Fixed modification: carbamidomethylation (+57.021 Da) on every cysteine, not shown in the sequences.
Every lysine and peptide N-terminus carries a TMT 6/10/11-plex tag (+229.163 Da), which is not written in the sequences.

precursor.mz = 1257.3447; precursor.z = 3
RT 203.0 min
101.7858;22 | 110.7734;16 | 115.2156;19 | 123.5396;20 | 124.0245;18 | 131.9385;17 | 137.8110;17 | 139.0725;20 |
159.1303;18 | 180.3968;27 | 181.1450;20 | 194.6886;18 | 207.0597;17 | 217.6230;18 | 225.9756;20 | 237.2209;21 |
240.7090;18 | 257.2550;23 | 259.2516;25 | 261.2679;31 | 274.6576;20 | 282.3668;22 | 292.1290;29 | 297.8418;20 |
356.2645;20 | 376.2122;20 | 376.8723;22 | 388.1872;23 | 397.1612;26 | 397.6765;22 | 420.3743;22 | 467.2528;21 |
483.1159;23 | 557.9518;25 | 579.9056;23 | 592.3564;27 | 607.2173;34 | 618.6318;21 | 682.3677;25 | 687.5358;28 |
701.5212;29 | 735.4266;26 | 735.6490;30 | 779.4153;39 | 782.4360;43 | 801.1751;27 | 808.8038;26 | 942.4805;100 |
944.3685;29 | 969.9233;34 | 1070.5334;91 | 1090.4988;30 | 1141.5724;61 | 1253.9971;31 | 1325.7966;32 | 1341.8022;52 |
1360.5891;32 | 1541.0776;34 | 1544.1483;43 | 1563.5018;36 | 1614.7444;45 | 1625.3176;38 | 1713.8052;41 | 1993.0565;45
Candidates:
#1 SYIEGYQASQADAVVFAGLTGAPSKDLVNALR (confidence 0.60)
#2 other (confidence 0.40)
Precursor neutral mass: 3769.012 Da
Fragment assignments: 735.4266 = y12^2+ | 779.4153 = b5 | 942.4805 = b6 | 1070.5334 = b7 | 1141.5724 = b8 | 1341.8022 = y10

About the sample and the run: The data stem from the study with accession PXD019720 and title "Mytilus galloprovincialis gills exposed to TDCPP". The sample material stems from Mytilus galloprovincialis. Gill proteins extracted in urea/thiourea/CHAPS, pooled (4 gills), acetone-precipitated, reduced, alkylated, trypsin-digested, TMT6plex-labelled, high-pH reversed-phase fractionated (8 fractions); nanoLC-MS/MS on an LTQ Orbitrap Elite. The proteins had been digested by trypsin. Analysis was carried out on LTQ Orbitrap Elite.